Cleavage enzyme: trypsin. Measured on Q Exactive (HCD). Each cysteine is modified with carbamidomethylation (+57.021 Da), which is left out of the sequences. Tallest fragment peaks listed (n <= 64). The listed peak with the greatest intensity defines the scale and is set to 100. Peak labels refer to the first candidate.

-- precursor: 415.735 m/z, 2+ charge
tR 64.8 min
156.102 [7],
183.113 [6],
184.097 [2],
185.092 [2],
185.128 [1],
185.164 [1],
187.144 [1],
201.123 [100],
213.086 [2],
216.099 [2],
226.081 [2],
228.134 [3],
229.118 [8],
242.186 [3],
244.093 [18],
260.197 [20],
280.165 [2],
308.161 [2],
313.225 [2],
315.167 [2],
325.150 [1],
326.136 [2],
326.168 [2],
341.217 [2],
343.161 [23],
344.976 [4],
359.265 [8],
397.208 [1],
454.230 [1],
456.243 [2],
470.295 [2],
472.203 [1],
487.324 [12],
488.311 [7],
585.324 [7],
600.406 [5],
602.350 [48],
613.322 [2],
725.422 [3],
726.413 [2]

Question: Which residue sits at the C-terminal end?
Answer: Residue: lysine (K).

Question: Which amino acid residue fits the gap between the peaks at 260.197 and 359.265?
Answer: gap=99.068; residue=valine (V); residue mass=99.068

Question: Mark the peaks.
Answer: y2 = 260.197, y3 = 359.265, y4 = 488.311, y5 = 602.350, b2 = 229.118, b3 = 343.161, b4 = 472.203, y2-H2O = 242.186, y4-H2O = 470.295, y5-NH3 = 585.324, b3-H2O = 325.150, b3-NH3 = 326.136, a2 = 201.123, a3 = 315.167, int(NE-CO) = 216.099, int(NE-H2O) = 226.081, int(IN) = 228.134, int(NE) = 244.093, int(INEV) = 456.243

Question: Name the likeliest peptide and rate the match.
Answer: DINEVLK
Reliability: 0.95

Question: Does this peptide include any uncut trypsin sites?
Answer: Missed sites: 0.

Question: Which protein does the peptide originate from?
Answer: Large ribosomal subunit protein uL1 (rplA, O67759), residues 229 to 235.

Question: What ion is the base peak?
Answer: m/z 201.123 is a2: the first 2 residues (DI), charge 1+, minus CO.

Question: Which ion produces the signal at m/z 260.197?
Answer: m/z: 260.197 | Ion: y2 | Description: the last 2 residues (LK), charge 1+